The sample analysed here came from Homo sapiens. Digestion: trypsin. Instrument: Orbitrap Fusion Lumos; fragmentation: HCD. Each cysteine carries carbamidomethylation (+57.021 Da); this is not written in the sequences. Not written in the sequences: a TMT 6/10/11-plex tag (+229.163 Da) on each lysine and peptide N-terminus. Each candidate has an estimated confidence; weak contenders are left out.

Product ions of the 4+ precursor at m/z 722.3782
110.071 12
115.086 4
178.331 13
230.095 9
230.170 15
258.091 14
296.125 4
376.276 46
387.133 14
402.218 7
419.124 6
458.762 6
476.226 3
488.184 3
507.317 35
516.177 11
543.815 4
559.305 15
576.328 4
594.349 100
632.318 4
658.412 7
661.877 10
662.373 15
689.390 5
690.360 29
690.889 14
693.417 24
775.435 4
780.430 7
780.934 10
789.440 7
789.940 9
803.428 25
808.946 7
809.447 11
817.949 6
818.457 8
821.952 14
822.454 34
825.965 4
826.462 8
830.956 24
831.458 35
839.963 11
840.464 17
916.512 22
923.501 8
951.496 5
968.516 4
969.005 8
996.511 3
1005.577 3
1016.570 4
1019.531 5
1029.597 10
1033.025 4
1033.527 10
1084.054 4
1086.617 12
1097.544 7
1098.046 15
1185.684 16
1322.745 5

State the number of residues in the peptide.
Length: 23 residues.

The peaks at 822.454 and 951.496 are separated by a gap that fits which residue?
Spacing 129.042 -> glutamate (E), residue mass 129.043.

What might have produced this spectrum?
AGSNMLLIGVHGPTTPCEEVSMK - 99%

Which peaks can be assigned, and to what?
376.276 -> y1 +K, 507.317 -> y2 +M, 594.349 -> y3 +S, 693.417 -> y4 +V, 822.454 -> y5 +E, 951.496 -> y6 +E, 559.305 -> b4, 803.428 -> b6 +ML, 916.512 -> b7 +L, 1029.597 -> b8 +I, 1086.617 -> b9 +G, 1185.684 -> b10 +V, 1322.745 -> b11 +H, 661.877 -> b11++, 789.440 -> b14++ +GPT, 839.963 -> b15++ +T, 1033.025 -> b18++ +PCE, 1097.544 -> b19++ +E, 1033.527 -> y17-H2O++, 780.430 -> b14-H2O++, 830.956 -> b15-H2O++, 775.435 -> a6, 230.095 -> int. PC-CO, 258.091 -> int. PC, 387.133 -> int. PCE, 419.124 -> int. CEE, 488.184 -> int. TPCE, 516.177 -> int. PCEE, 110.071 -> H immonium, 230.170 -> whole tag, 662.373 -> b11++ isotope, 780.934 -> b14-H2O++ isotope, 789.940 -> b14++ isotope, 831.458 -> b15-H2O++ isotope, 840.464 -> b15++ isotope, 1098.046 -> b19++ isotope

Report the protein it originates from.
Filamin-B (FLNB, O75369), residues 2540 to 2562.